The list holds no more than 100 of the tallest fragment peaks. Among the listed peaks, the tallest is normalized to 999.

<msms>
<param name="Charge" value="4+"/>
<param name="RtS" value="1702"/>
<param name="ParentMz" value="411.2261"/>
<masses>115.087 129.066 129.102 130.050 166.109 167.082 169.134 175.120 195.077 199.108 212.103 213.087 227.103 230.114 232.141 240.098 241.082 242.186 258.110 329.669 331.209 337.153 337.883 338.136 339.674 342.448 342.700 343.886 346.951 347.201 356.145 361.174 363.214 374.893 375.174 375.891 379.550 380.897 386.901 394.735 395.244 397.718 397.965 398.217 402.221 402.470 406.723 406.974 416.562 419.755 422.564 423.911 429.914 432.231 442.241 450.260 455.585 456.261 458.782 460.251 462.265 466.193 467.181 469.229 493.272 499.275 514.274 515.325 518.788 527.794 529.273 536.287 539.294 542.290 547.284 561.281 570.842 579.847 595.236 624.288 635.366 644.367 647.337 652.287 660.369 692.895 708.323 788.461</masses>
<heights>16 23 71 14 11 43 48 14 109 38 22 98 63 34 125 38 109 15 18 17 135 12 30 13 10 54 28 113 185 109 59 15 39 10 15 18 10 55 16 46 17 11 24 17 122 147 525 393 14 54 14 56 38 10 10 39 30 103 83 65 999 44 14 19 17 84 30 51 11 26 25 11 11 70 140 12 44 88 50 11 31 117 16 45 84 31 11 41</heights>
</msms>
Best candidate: QEPEELKKLSEVGR
P(correct): 99%
Mods: none
Error: +1.2 ppm
Matched intensity: 70%
Bond coverage: 12 of 13
Order taken from the database: Q1-E2
Matched peaks:
- 166.109: y3 2+
- 175.120: y1
- 199.108: EP-CO internal
- 227.103: EP internal
- 230.114: a2
- 232.141: y2
- 240.098: b2-H2O
- 241.082: b2-NH3
- 242.186: LK internal
- 258.110: b2
- 331.209: y3
- 337.153: b3-H2O
- 338.136: b3-NH3
- 343.886: y9 3+
- 346.951: y12 4+
- 347.201: y12 4+ iso1
- 356.145: EPE internal
- 386.901: y10 3+
- 394.735: y7 2+
- 406.723: precursor-H2O 4+
- 406.974: precursor-NH3 4+
- 429.914: y11 3+
- 442.241: y4-H2O
- 458.782: y8 2+
- 460.251: y4
- 462.265: y12 3+
- 466.193: b4-H2O
- 467.181: b4-NH3
- 469.229: PEEL internal
- 515.325: y9 2+
- 529.273: y5-H2O
- 547.284: y5
- 570.842: y10-H2O 2+
- 579.847: y10 2+
- 595.236: b5-H2O
- 635.366: y11-H2O 2+
- 644.367: y11 2+
- 647.337: b11-H2O 2+
- 660.369: y6
- 692.895: y12 2+
- 708.323: b6-H2O
- 788.461: y7

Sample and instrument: Sample conditions: run type: standard. The method of fragmentation was HCD. The peptides are synthetic standards.